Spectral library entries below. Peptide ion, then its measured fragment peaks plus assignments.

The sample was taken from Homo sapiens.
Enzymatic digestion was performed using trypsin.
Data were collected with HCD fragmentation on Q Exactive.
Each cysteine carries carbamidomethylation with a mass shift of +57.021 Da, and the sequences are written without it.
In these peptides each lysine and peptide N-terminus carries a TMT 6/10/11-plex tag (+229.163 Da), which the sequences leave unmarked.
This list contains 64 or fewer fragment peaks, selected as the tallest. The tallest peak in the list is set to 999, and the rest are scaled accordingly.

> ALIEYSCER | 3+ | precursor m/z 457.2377
102.055	384	E immonium
105.066	81	?
110.071	28	?
112.087	46	R-NH3 immonium
116.071	51	?
119.049	80	?
120.081	29	?
133.043	77	C(cam) immonium
136.076	999	Y immonium
157.061	20	?
158.092	71	y1-NH3
175.119	278	y1
178.086	19	?
199.071	28	?
213.033	26	?
223.107	32	?
226.118	19	?
230.170	251	intact tag
247.107	75	?
248.070	52	int(SC)
262.086	27	int(CE-CO)
265.118	30	?
268.129	21	?
269.124	45	?
273.212	159	a1
275.102	19	?
286.103	23	?
286.151	20	y2-H2O
287.134	52	y2-NH3
290.080	47	int(CE)
300.204	23	?
301.207	684	b1
304.161	100	y2
344.213	67	?
376.276	69	?
386.296	203	a2
393.122	19	?
399.730	75	?
406.265	23	?
412.245	66	?
413.285	29	?
414.291	995	b2
429.302	23	?
434.259	45	?
447.165	43	y3-NH3
448.238	91	?
461.254	21	?
463.307	41	?
464.192	148	y3
499.380	72	a3
527.375	348	b3
534.196	27	y4-NH3
551.224	331	y4
569.330	20	?
570.381	20	?
597.318	29	?
628.423	44	a4
656.417	199	b4
696.275	24	y5-H2O
714.286	201	y5
755.368	22	?
825.319	52	y6-H2O
843.329	43	y6
873.487	30	?
Probability correct: 99%

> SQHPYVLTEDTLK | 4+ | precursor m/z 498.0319
102.055	117	E immonium
110.060	18	?
110.072	144	H immonium
120.081	166	?
133.061	42	?
136.076	30	Y immonium
144.066	27	?
166.086	90	?
171.076	37	?
187.144	100	int(LT-CO)
189.087	28	int(DT-CO)
197.129	33	int(LT-H2O)
199.071	37	int(DT-H2O)
203.103	25	int(TE-CO)
215.139	24	int(LT)
217.082	44	int(DT)
227.066	35	?
230.170	199	intact tag
231.098	40	int(TE)
233.128	208	int(PY-CO)
235.144	24	?
245.184	20	y2²⁺
248.181	33	?
261.123	195	int(PY)
277.666	74	?
291.664	187	b3²⁺
317.202	43	b1
331.254	34	?
332.197	33	?
340.190	117	b4²⁺
346.125	24	int(TED)
359.249	29	y1-NH3
360.192	98	int(PYV)
363.229	18	?
375.273	40	?
376.276	999	y1
407.222	27	?
407.724	528	?
417.266	26	a2
421.220	19	?
421.721	459	b5²⁺
427.251	20	b2-H2O
445.260	193	b2
457.258	187	?
470.755	23	?
471.256	351	b6²⁺
489.360	315	y2
500.776	22	?
513.800	18	?
514.773	29	?
527.798	61	b7²⁺
543.284	62	?
554.325	158	a3
569.317	117	b8-H2O²⁺
581.316	21	?
582.320	536	b3
590.408	55	y3
620.321	42	?
662.370	34	?
687.423	21	y4-H2O
705.432	22	y4
814.440	21	a5
842.436	31	b5
941.504	24	b6
Probability correct: 99%

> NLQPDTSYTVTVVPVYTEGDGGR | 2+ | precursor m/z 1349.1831
112.087	68	R-NH3 immonium
115.087	32	?
116.071	31	?
136.076	54	Y immonium
138.055	100	?
158.092	104	y1-NH3
168.065	42	?
169.133	38	int(VP-CO)
173.129	21	?
173.149	60	?
175.119	182	y1
175.156	30	?
176.159	41	?
186.076	23	?
186.153	36	?
188.160	46	?
197.128	62	int(VP)
204.086	44	?
213.087	36	int(PD)
215.114	25	y2-NH3
230.170	488	intact tag
247.196	27	?
254.124	28	?
272.135	52	y3-NH3
273.212	40	?
284.160	31	?
289.162	743	y3
314.134	38	int(PDT)
316.218	179	a1
343.210	53	?
344.213	999	b1
345.197	34	?
360.191	28	int(PVY)
365.145	21	?
383.156	26	?
429.302	427	a2
456.313	35	?
457.297	760	b2
458.329	21	?
461.210	154	y5
474.324	254	?
540.335	23	?
546.220	21	?
557.361	289	a3
568.329	51	b3-NH3
584.352	46	?
585.355	871	b3
590.249	29	y6
647.267	44	?
691.298	52	y7
780.408	32	b5-NH3
797.435	193	b5
854.364	56	y8
898.480	30	b6
985.515	35	b7
1050.484	239	y10
1148.580	24	b8
1149.554	76	y11
1248.620	35	y12
1340.668	25	parent-NH3²⁺
1449.740	31	b11
1549.779	35	y15
1900.922	50	y18
2112.999	78	y20
Probability correct: 99%

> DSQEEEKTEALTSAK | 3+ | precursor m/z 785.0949
110.072	58	?
120.081	44	?
143.081	76	?
155.081	51	?
155.126	46	?
156.077	81	?
158.136	47	?
171.076	206	?
173.150	109	?
175.119	90	?
175.156	55	?
176.160	83	?
186.153	75	?
188.160	96	?
199.108	160	?
213.098	53	?
226.119	55	?
230.170	999	intact tag
242.113	56	?
248.181	66	?
273.212	74	?
345.197	299	b1
367.185	48	?
376.275	275	y1
399.198	49	?
404.234	57	a2
416.231	100	?
432.229	74	b2
447.313	133	y2
532.292	43	a3
534.345	208	y3
560.288	85	b3
586.303	130	?
635.392	286	y4
638.842	53	?
652.840	97	b7²⁺
661.337	45	a4
689.323	96	b4
703.364	54	b8²⁺
703.934	88	y9²⁺
733.362	117	?
748.476	124	y5
753.890	118	?
767.885	269	b9²⁺
768.456	60	y10²⁺
779.091	84	parent-H2O³⁺
779.424	133	parent-NH3³⁺
789.406	46	?
803.403	184	b10²⁺
818.373	95	b5
819.512	153	y6
832.976	43	y11²⁺
833.478	51	y11²⁺ M+1
846.448	45	?
853.424	54	?
859.945	105	b11²⁺
947.415	104	b6
948.556	59	y7
1005.043	88	y14²⁺
1049.605	64	y8
1062.556	47	?
1089.567	49	?
1098.076	98	?
1098.575	278	?
Probability correct: 99%